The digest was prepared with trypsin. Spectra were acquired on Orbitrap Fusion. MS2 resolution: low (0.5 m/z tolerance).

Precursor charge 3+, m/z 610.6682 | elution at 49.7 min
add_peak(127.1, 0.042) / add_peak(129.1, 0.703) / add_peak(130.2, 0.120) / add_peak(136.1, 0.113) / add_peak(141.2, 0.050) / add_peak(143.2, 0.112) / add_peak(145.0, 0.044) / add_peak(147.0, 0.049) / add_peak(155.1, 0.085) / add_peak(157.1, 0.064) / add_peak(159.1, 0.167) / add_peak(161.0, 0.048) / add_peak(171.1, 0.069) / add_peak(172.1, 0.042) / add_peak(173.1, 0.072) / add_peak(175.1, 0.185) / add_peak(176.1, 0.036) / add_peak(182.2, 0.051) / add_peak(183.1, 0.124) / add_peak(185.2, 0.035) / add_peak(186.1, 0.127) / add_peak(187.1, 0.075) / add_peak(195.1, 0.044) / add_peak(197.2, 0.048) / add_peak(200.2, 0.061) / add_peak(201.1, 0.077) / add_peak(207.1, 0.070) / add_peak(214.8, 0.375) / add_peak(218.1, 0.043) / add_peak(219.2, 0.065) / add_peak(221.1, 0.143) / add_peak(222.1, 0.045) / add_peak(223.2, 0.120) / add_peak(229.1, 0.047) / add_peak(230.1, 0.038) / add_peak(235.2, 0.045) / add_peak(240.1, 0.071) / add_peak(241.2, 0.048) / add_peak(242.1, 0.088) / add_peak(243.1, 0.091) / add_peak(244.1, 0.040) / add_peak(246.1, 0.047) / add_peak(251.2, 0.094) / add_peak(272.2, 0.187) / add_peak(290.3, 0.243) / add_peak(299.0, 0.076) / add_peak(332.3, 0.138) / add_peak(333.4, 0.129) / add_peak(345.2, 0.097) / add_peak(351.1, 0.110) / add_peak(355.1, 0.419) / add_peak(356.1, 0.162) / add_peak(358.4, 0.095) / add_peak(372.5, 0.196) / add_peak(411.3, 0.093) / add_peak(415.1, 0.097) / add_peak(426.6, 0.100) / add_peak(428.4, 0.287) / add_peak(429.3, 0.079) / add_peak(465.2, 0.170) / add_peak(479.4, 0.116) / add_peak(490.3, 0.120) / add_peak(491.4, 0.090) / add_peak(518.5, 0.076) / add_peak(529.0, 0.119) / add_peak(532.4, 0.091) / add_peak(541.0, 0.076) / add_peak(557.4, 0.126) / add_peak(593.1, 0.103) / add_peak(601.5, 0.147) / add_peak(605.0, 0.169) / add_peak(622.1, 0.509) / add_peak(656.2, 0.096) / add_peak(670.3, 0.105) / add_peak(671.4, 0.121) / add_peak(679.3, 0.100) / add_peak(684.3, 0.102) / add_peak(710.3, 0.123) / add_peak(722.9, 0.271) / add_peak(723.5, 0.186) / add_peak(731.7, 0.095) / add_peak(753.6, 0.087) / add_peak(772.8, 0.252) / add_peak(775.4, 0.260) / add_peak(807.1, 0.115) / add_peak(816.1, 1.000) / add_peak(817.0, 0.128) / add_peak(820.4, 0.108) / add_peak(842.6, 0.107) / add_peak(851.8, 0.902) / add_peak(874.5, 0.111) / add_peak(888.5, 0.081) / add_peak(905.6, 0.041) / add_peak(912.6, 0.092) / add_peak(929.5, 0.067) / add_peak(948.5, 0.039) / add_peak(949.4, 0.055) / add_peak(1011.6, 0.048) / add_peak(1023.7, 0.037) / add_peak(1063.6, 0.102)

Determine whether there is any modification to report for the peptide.
Yes. On the peptide: carbamidomethylation on C10.

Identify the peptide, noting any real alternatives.
KASVSDITVC(cam)ILDRPR (confidence 99%)

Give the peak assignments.
175.1  y1+
272.2  y2+
428.4  y3+
214.8  y3++
656.2  y5+
929.5  y7+
622.1  y10++
415.1  y10+++
679.3  y11++
722.9  y12++
772.8  y13++
816.1  y14++
851.8  y15++
200.2  b2+
157.1  y1-H2O+
411.3  y3-NH3+
182.2  b2-H2O+
183.1  b2-NH3+
684.3  b7-NH3+
605.0  p-H2O+++
429.3  y3+ isotope

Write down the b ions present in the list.
b2.

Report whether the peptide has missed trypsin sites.
1, C-terminal to K1.

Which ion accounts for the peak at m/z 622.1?
The signal at m/z 622.1 corresponds to y10++, namely the last 10 residues (ITVCILDRPR), charge 2+.